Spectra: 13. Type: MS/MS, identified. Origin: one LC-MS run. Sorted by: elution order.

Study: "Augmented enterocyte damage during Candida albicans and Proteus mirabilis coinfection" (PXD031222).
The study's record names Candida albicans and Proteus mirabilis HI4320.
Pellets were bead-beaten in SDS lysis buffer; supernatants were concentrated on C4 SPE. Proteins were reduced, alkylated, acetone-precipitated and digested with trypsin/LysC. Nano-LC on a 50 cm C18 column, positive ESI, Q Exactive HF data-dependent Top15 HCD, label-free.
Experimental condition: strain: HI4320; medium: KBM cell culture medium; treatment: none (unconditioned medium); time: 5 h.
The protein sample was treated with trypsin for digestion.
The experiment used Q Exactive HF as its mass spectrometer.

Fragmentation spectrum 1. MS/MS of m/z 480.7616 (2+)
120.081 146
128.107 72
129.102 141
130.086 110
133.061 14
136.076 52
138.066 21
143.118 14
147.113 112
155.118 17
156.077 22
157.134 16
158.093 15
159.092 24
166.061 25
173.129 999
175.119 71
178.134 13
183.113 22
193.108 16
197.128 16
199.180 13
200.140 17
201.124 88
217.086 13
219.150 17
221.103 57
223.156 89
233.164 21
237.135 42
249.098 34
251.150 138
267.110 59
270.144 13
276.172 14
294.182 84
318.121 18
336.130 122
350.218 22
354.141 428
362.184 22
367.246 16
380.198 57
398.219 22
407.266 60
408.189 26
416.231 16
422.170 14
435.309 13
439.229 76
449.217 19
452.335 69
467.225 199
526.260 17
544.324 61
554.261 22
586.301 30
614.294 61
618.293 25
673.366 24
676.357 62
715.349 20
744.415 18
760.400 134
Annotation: 173.13: a2 | 354.14: int. SEH | 467.23: int. LSEH | 120.08: F immonium | 129.10: y1-H2O | 251.15: int. HL | 760.40: y6 | 336.13: int. SEH-H2O | 147.11: y1 | 130.09: y1-NH3 | 223.16: int. HL-CO | 201.12: b2 | 294.18: y2 | 544.32: y4 | 407.27: y3 | 267.11: int. EH | 249.10: int. EH-H2O | 673.37: y5 | 183.11: b2-H2O | 398.22: int. HLF | 554.26: b5 | 526.26: a5 | 276.17: y2-H2O | 270.14: b3-H2O
Candidates, best first: {"SLSEHLFK": "confident"}
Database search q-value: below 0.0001
From protein: UPF0227 protein PMI0874 (PMI0874, B4EVE8)
Order not shown by the fragments: S1-L2

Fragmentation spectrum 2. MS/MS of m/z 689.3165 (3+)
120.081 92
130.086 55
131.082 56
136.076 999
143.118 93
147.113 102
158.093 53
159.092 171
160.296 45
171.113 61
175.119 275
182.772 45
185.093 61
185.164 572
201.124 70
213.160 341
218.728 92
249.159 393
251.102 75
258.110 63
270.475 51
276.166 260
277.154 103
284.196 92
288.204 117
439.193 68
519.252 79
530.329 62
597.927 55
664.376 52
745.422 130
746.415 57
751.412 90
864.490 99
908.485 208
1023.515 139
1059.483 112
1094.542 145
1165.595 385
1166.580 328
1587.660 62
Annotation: 136.08: Y immonium | 249.16: a2 | 175.12: y1 | 276.17: y2 | 159.09: W immonium | 1059.48: y8 | 277.15: b2 | 519.25: y4 | 158.09: y1-NH3
Candidates, best first: {"LYSADWDRPWQENETR": "fairly confident"}
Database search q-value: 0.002
From protein: ATP-binding protein (PMI0144, B4EU82)
Order not shown by the fragments: L1-Y2, S3-R8, P9-E12, N13-E14
Apparently also in the isolation window: IVAADYSQIELR [z=2] - 213.16: b2 | 284.20: b3 | 288.20: y2 | 530.33: y4 | 745.42: y6 | 908.49: y7 | 1023.52: y8 | 1094.54: y9

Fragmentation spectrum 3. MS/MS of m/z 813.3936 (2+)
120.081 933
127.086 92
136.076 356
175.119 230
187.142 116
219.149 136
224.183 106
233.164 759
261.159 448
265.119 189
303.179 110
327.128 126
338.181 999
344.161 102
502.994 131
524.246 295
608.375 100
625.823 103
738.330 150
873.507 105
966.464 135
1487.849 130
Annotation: 338.18: y2 | 120.08: F immonium | 233.16: a2 | 261.16: b2 | 136.08: Y immonium | 524.25: y4 | 175.12: y1
Candidates, best first: {"LFVDGENIVDADYR": "fairly confident"}
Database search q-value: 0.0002
From protein: Hydrogenase-4 component G (hyfG, B4EXC1)
Order not shown by the fragments: L1-F2, V3-D10, A11-D12

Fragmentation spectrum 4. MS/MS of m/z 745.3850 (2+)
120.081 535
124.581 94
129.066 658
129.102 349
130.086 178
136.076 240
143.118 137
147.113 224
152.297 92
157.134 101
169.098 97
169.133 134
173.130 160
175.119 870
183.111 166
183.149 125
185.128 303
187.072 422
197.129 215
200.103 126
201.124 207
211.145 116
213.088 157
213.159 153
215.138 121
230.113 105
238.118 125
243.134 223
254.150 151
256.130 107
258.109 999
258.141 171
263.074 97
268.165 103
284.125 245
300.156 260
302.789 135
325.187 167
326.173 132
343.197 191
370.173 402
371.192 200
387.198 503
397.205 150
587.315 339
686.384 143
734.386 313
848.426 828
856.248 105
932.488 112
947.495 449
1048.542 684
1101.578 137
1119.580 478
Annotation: 258.11: b3 | 175.12: y1 | 848.43: y7 | 1048.54: y9 | 129.07: b2 | 120.08: F immonium | 387.20: y3 | 1119.58: y10 | 947.50: y8 | 187.07: int. GE | 370.17: y3-NH3 | 587.32: y5 | 734.39: y6 | 185.13: int. LA | 300.16: int. GEL | 243.13: int. EL | 201.12: int. TV | 371.19: b4 | 343.20: a4 | 183.11: int. TV-H2O | 173.13: int. TV-CO | 213.09: int. PD | 1101.58: y10-H2O | 326.17: int. LPD | 183.15: int. LP-CO | 215.14: int. EL-CO | 211.15: int. LP | 230.11: a3 | 157.13: int. LA-CO
Candidates, best first: {"AGELATVNFSLPDR": "confident"}
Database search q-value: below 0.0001
From protein: Putative minor fimbrial subunit PmfE (pmfE, P53522)
Order not shown by the fragments: A1-G2, S10-L11, P12-D13

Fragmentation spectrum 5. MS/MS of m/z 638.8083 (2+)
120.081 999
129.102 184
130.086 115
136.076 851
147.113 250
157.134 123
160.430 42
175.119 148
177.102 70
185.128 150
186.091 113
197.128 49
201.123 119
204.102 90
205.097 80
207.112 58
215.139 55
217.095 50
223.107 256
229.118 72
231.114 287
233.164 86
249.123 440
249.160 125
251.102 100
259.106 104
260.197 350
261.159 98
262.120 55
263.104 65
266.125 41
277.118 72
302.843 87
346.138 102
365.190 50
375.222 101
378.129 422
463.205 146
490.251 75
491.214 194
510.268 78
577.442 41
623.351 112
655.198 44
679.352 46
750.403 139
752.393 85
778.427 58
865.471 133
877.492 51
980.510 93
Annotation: 120.08: F immonium | 136.08: Y immonium | 249.12: a2 | 378.13: int. FDD | 260.20: y2 | 223.11: int. SY-CO | 147.11: y1 | 491.21: int. IFDD | 129.10: y1-H2O | 750.40: y6 | 201.12: int. DI-CO | 130.09: y1-NH3 | 259.11: b2-H2O | 346.14: b3-H2O | 375.22: y3 | 251.10: int. SY | 261.16: int. IF | 233.16: int. IF-CO | 490.25: y4 | 229.12: int. DI | 277.12: b2 | 263.10: int. FD
Candidates, best first: {"EFSYIFDDIK": "confident"}
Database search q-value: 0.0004
From protein: Tail-specific protease (C-terminal-processing peptidase) (prc, B4ETI8)
Order not shown by the fragments: E1-F2, S3-Y4, I5-F6

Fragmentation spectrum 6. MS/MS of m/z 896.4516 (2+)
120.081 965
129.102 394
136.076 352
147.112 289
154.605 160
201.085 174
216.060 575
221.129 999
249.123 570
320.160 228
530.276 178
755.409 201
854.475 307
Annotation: 221.13: a2 | 120.08: F immonium | 249.12: b2 | 129.10: y1-H2O | 136.08: Y immonium | 854.48: y7 | 147.11: y1 | 320.16: b3 | 755.41: y6 | 201.09: int. AE
Candidates, best first: {"TFAEFDNIVGFQYLK": "fairly confident"}
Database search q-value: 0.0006
From protein: Probable endonuclease 4 (nfo, B4ETA5)
Order not shown by the fragments: T1-F2, E4-I8, G10-L14

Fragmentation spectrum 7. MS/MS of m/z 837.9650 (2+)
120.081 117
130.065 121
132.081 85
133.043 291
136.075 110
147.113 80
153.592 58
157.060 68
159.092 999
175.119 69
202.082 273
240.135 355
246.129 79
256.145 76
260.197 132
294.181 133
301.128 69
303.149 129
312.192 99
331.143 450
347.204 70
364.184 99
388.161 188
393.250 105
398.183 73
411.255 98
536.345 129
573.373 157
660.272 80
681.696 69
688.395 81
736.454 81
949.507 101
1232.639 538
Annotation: 159.09: W immonium | 202.08: b2 | 388.16: b3 | 294.18: int. PIT-H2O | 260.20: y2 | 536.35: y4 | 136.08: Y immonium | 364.18: int. TVY | 312.19: int. PIT | 736.45: y6 | 147.11: y1
Candidates, best first: {"SNWLNNPITVYLIK": "fairly confident"}
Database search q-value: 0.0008
From protein: Lipoprotein (PMIP18, B1VJ51)
Order not shown by the fragments: S1-N2, L4-I8, T9-V10, Y11-L12

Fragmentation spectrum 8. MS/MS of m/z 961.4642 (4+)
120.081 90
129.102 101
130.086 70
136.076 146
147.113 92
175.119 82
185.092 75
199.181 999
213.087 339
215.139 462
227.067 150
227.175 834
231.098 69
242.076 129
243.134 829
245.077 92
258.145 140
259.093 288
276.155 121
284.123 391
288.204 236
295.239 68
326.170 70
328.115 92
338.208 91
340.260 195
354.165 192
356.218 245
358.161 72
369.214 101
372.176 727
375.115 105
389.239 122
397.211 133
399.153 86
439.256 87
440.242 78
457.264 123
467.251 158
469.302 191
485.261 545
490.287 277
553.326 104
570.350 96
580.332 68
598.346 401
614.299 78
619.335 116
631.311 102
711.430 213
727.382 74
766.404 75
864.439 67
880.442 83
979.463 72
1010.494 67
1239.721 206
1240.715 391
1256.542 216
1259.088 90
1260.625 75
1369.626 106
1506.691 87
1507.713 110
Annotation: 199.18: a2 | 227.18: b2 | 372.18: int. IEE | 485.26: int. IIEE | 598.35: b5 | 284.12: int. PDA | 490.29: y4 | 356.22: int. IIE | 1256.54: y10 | 711.43: b6 | 340.26: b3 | 354.17: int. IEE-H2O | 469.30: b4 | 136.08: Y immonium | 258.15: y2-H2O | 397.21: int. PDAL | 389.24: y3 | 276.16: y2 | 619.34: y5 | 1369.63: y11 | 375.12: int. DGSD | 631.31: int. PDALYA | 129.10: y1-H2O | 570.35: a5 | 328.12: int. DPD | 147.11: y1 | 338.21: int. IIE-H2O | 120.08: F immonium | 1506.69: y12 | 399.15: int. DPDA | 880.44: y7 | 766.40: y6 | 358.16: int. LED | 130.09: y1-NH3 | 580.33: b5-H2O
Candidates, best first: {"LIIEELLEDGSDPDALYAIEHHISC[+57.0215]ENFETLEK": "fairly confident"}
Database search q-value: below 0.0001
From protein: Regulator of ribonuclease activity B (rraB, B4F2M5)
Order not shown by the fragments: L7-H21, S24-E26

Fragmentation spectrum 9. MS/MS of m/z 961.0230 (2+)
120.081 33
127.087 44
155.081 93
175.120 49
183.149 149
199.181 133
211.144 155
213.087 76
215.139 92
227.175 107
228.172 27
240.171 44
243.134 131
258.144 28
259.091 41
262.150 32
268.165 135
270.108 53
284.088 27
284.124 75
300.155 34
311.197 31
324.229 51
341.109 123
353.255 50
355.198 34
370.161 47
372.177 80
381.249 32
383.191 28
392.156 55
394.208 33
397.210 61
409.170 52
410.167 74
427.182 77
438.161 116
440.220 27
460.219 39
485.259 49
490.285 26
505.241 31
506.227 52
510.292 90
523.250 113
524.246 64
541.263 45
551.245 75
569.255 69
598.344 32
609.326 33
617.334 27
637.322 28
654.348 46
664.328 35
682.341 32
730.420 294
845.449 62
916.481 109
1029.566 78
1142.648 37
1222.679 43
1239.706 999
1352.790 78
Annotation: 1239.71: y11 | 730.42: y6 | 211.14: int. PL | 183.15: int. PL-CO | 268.17: int. GPL | 199.18: int. LL-CO | 341.11: b4-H2O | 438.16: b5-H2O | 916.48: y8 | 227.18: int. LL | 155.08: int. GP | 510.29: int. PLLAD | 1029.57: y9 | 1352.79: y12 | 551.25: b6-H2O | 569.26: b6 | 845.45: y7 | 270.11: int. DGP | 324.23: int. PLL | 175.12: y1 | 654.35: a7 | 541.26: a6 | 127.09: int. GP-CO | 1222.68: y11-NH3 | 1142.65: y10 | 664.33: b7-H2O | 300.16: int. LAD | 262.15: y2 | 682.34: b7 | 381.25: int. GPLL | 383.19: int. DGPL | 284.09: b3-H2O | 617.33: y5
Candidates, best first: {"EGDGPLLPLLADIQQVSR": "confident"}
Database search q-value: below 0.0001
From protein: NAD-dependent malic enzyme (maeA, B4ESY2)
Order not shown by the fragments: E1-L6, Q14-V16

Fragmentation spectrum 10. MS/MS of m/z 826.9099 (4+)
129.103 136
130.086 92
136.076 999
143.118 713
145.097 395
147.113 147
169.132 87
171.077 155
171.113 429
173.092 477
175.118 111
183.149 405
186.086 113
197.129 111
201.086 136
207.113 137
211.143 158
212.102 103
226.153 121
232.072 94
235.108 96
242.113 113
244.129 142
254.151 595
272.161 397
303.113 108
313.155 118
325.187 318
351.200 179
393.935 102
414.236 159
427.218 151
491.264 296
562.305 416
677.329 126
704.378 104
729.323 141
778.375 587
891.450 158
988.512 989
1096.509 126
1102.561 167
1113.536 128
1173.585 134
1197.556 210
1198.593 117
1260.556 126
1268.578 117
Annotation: 136.08: Y immonium | 988.51: y9 | 143.12: a2 | 254.15: b3-H2O | 778.38: y7 | 173.09: int. TA | 171.11: b2 | 562.31: y5 | 183.15: int. PI-CO | 272.16: b3 | 145.10: int. TA-CO | 325.19: b4-H2O | 491.26: y4 | 1102.56: y10 | 414.24: b5 | 891.45: y8 | 211.14: int. PI | 427.22: int. PITD | 147.11: y1 | 244.13: int. TAA | 207.11: int. AY-CO | 201.09: int. EA | 129.10: y1-H2O | 1173.59: y11 | 677.33: y6 | 1198.59: b25-H2O²⁺ | 186.09: int. AN | 303.11: int. AC[+57.0215]A | 212.10: int. NP | 235.11: int. AY | 130.09: y1-NH3
Candidates, best first: {"GLTAATGMDALTHAVEAYVSTAANPITDAC[+57.0215]ALK": "fairly confident"}
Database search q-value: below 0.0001
From protein: Probable alcohol dehydrogenase (PMI0657, B4ESZ6)
Order not shown by the fragments: G1-L2, T6-A22, C30-L32

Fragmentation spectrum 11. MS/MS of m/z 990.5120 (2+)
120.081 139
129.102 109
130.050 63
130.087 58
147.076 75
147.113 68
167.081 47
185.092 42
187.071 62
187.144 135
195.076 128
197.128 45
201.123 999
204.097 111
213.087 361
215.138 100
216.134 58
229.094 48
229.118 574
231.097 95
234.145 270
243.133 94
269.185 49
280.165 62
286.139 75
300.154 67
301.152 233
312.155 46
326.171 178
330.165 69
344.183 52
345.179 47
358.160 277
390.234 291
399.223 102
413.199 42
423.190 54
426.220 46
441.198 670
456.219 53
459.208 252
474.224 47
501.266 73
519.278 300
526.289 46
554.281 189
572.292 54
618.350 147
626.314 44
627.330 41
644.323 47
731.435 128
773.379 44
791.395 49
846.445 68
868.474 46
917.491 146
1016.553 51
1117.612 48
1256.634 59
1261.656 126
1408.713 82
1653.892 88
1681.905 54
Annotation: 201.12: a2 | 441.20: b4-H2O | 229.12: b2 | 213.09: int. ET-H2O | 519.28: y5 | 390.23: y4 | 358.16: b3 | 234.15: y2 | 459.21: b4 | 554.28: b5-H2O | 326.17: int. IET-H2O | 618.35: y6 | 917.49: y9 | 120.08: F immonium | 187.14: int. TL-CO | 731.44: y7 | 1261.66: y13 | 129.10: y1-H2O | 399.22: int. VADL | 215.14: int. TL | 231.10: int. ET | 243.13: int. IE | 1408.71: y14 | 286.14: int. VAD | 501.27: y5-H2O | 330.17: a3 | 846.45: y8 | 147.11: y1 | 300.15: int. ADL | 187.07: int. AD | 130.09: y1-NH3 | 216.13: y2-H2O | 572.29: b5 | 344.18: int. IET | 1016.55: y10 | 1117.61: y11 | 345.18: int. GSTV | 197.13: int. TL-H2O
Candidates, best first: {"DIETLFGSTVADLVEGVSK": "confident"}
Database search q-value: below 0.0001
From protein: guanosine-3',5'-bis(diphosphate) 3'-diphosphatase (spoT, B4EZA4)
Order not shown by the fragments: D1-I2, G7-S8, G16-V17

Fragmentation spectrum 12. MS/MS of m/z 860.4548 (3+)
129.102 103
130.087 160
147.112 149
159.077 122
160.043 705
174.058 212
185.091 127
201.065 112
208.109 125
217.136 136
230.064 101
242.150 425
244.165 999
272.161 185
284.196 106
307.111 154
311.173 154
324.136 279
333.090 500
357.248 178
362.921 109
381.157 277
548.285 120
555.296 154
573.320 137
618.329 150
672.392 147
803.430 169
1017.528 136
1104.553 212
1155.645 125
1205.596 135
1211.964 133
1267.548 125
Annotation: 244.17: y2 | 242.15: int. LQ | 1104.55: y10 | 272.16: b3 | 357.25: y3 | 803.43: y7 | 130.09: y1-NH3 | 618.33: b6 | 147.11: y1 | 672.39: y6 | 573.32: y5 | 1017.53: b11 | 1205.60: y11 | 159.08: b2 | 129.10: y1-H2O
Candidates, best first: {"SALQFAASIAGLMITTEAMVTDLPK": "confident"}
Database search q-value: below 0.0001
From protein: Chaperonin GroEL (groEL, B4EXE2)
Order not shown by the fragments: S1-A2, Q4-A6, A7-G11, L12-I14, T16-A18, T21-D22

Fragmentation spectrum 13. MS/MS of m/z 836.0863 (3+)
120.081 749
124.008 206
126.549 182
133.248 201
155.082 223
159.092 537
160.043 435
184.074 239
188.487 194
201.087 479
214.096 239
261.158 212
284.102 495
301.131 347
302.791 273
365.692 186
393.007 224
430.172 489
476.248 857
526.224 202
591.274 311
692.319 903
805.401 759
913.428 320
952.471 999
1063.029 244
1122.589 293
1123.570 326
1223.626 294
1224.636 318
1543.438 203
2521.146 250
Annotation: 952.47: y8 | 692.32: y6 | 476.25: y4 | 805.40: y7 | 120.08: F immonium | 159.09: W immonium | 284.10: b2-NH3 | 430.17: b3 | 201.09: int. AE | 301.13: b2 | 913.43: b8 | 1224.64: y11 iso1 | 591.27: y5 | 1223.63: y11 | 1122.59: y10 | 261.16: int. LF | 526.22: b4-NH3
Candidates, best first: {"WNEIGVDVVAEATGLFLTDETAR": "fairly confident"}
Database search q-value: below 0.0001
From protein: Glyceraldehyde-3-phosphate dehydrogenase (gapA, B4EXT7)
Order not shown by the fragments: W1-N2, I4-V8, V9-A12, G14-L15, E20-R23